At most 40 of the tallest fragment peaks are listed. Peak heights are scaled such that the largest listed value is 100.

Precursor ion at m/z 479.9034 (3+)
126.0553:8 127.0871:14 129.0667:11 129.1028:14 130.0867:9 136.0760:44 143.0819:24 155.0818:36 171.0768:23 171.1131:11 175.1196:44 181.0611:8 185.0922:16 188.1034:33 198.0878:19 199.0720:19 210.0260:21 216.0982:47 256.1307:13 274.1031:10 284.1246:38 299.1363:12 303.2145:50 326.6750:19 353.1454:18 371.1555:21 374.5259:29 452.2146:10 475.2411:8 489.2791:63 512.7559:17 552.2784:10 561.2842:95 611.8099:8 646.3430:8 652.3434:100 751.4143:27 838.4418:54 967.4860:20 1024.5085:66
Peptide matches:
1. NTTPGESVYGEKR - 99%
Modifications: none; Precursor error: -0.8 ppm; Residues whose order the peaks leave open: N1-T2, G10-E11
Fragment ions: 175.1196: y1; 303.2145: y2; 489.2791: y4; 652.3434: y5; 326.6750: y5²⁺; 751.4143: y6; 838.4418: y7; 967.4860: y8; 1024.5085: y9; 512.7559: y9²⁺; 561.2842: y10²⁺; 374.5259: y10³⁺; 611.8099: y11²⁺; 216.0982: b2; 475.2411: y8-H2O²⁺; 552.2784: y10-H2O²⁺; 198.0878: b2-H2O; 199.0720: b2-NH3; 299.1363: b3-H2O; 188.1034: a2; 127.0871: internal-PG-CO; 155.0818: internal-PG; 256.1307: internal-TPG; 274.1031: internal-GES; 284.1246: internal-PGE; 371.1555: internal-PGES; 136.0760: imm Y

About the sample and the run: The sample was prepared from Fusarium graminearum. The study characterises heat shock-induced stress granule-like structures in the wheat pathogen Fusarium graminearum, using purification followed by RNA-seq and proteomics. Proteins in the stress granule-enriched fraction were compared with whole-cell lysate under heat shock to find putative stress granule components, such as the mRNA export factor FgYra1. Protease: trypsin. Analysis was carried out on Q Exactive.